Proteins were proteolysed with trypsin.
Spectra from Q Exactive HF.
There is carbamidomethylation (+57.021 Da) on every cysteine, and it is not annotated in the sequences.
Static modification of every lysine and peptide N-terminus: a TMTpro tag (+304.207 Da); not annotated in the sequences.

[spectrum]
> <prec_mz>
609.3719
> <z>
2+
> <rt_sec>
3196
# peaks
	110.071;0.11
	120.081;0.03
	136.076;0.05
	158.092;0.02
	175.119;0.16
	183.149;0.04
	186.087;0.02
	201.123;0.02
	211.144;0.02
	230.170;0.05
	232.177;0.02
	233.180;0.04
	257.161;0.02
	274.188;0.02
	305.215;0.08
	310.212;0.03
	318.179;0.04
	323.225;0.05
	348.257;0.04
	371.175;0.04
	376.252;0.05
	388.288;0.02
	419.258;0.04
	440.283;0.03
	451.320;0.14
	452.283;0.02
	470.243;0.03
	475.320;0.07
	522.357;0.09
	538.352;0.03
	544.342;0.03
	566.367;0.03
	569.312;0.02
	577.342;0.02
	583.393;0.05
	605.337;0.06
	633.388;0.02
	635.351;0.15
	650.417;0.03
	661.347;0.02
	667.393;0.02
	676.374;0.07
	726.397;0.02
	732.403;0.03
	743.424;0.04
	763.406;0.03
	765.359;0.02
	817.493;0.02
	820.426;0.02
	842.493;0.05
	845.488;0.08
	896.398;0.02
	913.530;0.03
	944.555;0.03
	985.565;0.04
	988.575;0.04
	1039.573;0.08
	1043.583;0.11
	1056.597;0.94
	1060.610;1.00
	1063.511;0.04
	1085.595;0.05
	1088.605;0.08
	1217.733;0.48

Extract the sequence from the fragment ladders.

The precursor ion (m/z 609.3719, charge 2+) has a neutral mass of 1216.729 Da.

The y ions, taken from the C-terminus, build up from water plus a proton (19.018):
y1 175.119: +156.101 = R
y2 274.188: +99.069 = V
y ion 583.393: +309.205 = a gap, not read here
y ion 743.424: +160.031 = C(+57.02)
y ion 842.493: +99.069 = V
The last y ion falls 375.24 short of MH+, which corresponds to A with the terminal +304.21

b ions, from the N-terminus, starting at a proton (1.007):
b1 376.252: +375.245 = A with the terminal +304.21
b2 475.320: +99.068 = V
b3 635.351: +160.031 = C(+57.02)
b4 732.403: +97.052 = P
b5 845.488: +113.085 = L/I
b6 944.555: +99.067 = V
Subtracting water and the last b ion from MH+: 255.17 = a gap (could be R + V, in either order)

The peptide AVCPLVVR is the match, with a theoretical mass of 1216.729 Da. Note that the steps do not separate L from I.

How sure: 99%
Peaks accounted for: 158.09 [y1-NH3], 175.12 [y1], 257.16 [y2-NH3], 274.19 [y2], 305.22 [whole tag], 348.26 [a1], 376.25 [b1], 475.32 [b2], 566.37 [y5-NH3], 583.39 [y5], 635.35 [b3], 726.40 [y6-NH3], 732.40 [b4], 743.42 [y6], 817.49 [a5], 842.49 [y7], 845.49 [b5], 944.56 [b6], 1217.73 [parent]